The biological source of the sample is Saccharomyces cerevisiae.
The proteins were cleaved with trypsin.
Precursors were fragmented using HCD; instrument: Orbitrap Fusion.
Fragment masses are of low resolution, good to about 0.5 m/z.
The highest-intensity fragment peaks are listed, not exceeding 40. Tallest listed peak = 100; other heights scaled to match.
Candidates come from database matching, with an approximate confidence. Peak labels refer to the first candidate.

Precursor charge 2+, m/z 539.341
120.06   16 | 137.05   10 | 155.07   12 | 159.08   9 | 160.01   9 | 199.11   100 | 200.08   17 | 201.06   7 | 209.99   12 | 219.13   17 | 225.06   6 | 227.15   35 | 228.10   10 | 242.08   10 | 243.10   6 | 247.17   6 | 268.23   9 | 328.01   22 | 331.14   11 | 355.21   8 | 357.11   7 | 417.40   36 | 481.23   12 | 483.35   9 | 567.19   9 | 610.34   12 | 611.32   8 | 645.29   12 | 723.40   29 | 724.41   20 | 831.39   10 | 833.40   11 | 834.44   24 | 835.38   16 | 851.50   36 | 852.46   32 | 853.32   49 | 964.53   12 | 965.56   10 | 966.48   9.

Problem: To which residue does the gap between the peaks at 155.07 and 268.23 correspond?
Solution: That is a gap of 113.16, so it matches leucine or isoleucine (L/I) (residue mass 113.08).

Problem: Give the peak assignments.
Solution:
199.11,a2
851.50,y7
417.40,y7-H2O²⁺
227.15,b2
723.40,y6
834.44,y7-NH3
835.38,y7-NH3 isotope
964.53,y8
610.34,y5
481.23,y4
155.07,y1
137.05,y1-H2O
268.23,y2
355.21,b3

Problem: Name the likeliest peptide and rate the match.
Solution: ILQLENVLK[+8.0142] (prob. 0.99)

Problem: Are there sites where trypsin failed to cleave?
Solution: None were missed.

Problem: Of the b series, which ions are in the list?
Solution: b2 and b3.

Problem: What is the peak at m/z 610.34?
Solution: For m/z 610.34, the assignment is y5: the last 5 residues (ENVLK), charge 1+.